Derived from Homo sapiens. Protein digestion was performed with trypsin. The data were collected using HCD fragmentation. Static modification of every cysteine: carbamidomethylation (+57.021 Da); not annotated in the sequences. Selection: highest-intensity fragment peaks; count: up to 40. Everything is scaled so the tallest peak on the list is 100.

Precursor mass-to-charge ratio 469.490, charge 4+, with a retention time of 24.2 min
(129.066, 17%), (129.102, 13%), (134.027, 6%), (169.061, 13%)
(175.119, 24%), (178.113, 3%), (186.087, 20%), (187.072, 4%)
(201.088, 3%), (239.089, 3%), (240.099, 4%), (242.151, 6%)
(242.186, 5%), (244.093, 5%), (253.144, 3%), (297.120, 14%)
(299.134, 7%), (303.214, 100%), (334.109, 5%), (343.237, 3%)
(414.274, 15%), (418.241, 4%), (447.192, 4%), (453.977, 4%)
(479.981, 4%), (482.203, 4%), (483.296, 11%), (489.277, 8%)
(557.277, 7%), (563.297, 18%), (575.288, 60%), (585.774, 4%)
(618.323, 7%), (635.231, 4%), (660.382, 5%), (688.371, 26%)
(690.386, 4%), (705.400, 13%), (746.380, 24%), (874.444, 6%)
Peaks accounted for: 175.119: y1, 303.214: y2, 418.241: y3, 489.277: y4, 618.323: y5, 746.380: y7, 874.444: y8, 242.186: b2, 343.237: b3, 414.274: b4, 585.774: y11-H2O 2+, 557.277: b5-NH3, 129.066: GA internal, 186.087: GQ internal, 187.072: Q(deam)G internal, 201.088: AE internal
Peptide: KLTACLQ(deam)GQQGAEADKR (low, 50%) or KLTACLQGQ(deam)QGAEADKR (low, 40%) or KLTACLQGQQ(deam)GAEADKR (very low, 5%)
Localization is not certain.
Source protein: Rho GTPase-activating protein 44 (ARHGAP44, Q17R89)
Protein's organism: Homo sapiens